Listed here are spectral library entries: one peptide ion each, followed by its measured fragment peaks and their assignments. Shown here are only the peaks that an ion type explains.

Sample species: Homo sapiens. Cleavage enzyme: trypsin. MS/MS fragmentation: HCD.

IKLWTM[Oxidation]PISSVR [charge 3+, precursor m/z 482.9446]
(158.094,0.05) (y1-NH3)
(159.093,0.15) (imm(W))
(175.120,0.26) (y1)
(242.188,0.09) (b2)
(249.092,0.05) (internal-TM[Oxidation])
(257.163,0.05) (y2-NH3)
(272.176,0.02) (internal-LW-CO)
(300.172,0.04) (internal-LW)
(329.700,0.11) (y6++)
(355.271,0.02) (b3)
(361.221,0.07) (y3)
(386.217,0.04) (b6-H2O++)
(395.223,0.05) (b6++)
(430.244,0.02) (y4-H2O)
(431.229,0.05) (y4-NH3)
(448.254,1.00) (y4)
(529.317,0.02) (internal-KLWT)
(561.338,0.14) (y5)
(624.390,0.03) (b5-H2O)
(641.365,0.06) (y6-NH3)
(658.393,0.88) (y6)
(725.438,0.09) (b6-CH4SO)
(789.436,0.11) (b6)
(842.480,0.04) (y8-CH4SO)
(906.476,0.02) (y8)
Estimated probability: 0.98

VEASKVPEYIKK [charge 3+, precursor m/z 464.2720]
(102.056,0.09) (imm(E))
(129.103,1.00) (y1-H2O)
(130.087,0.05) (y1-NH3)
(136.077,0.04) (imm(Y))
(147.114,0.07) (y1)
(201.125,0.24) (a2)
(229.120,0.12) (b2)
(257.199,0.02) (y2-H2O)
(269.162,0.02) (internal-ASK-H2O)
(275.210,0.06) (y2)
(287.173,0.05) (internal-ASK)
(315.205,0.02) (internal-SKV)
(386.242,0.10) (internal-ASKV)
(389.232,0.05) (y6++)
(390.168,0.08) (internal-PEY)
(497.273,0.06) (b5-H2O)
(503.250,0.06) (internal-PEYI)
(515.285,0.02) (b5)
(551.358,0.04) (y4)
(581.848,0.02) (y10++)
(631.350,0.02) (internal-PEYIK)
(637.364,0.02) (y11-H2O++)
(646.370,0.05) (y11++)
(777.455,0.35) (y6)
(876.521,0.08) (y7)
Estimated probability: 0.99

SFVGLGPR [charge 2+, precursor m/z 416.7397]
(112.088,0.02) (imm(R-NH3))
(120.082,0.28) (imm(F))
(158.094,0.02) (y1-NH3)
(175.120,0.14) (y1)
(207.114,1.00) (a2)
(235.109,0.34) (b2)
(255.147,0.06) (y2-NH3)
(272.173,0.02) (y2)
(312.168,0.09) (y3-NH3)
(329.195,0.12) (y3)
(373.222,0.03) (y7++)
(442.279,0.08) (y4)
(482.276,0.02) (y5-NH3)
(499.301,0.62) (y5)
(598.370,0.60) (y6)
Estimated probability: 0.99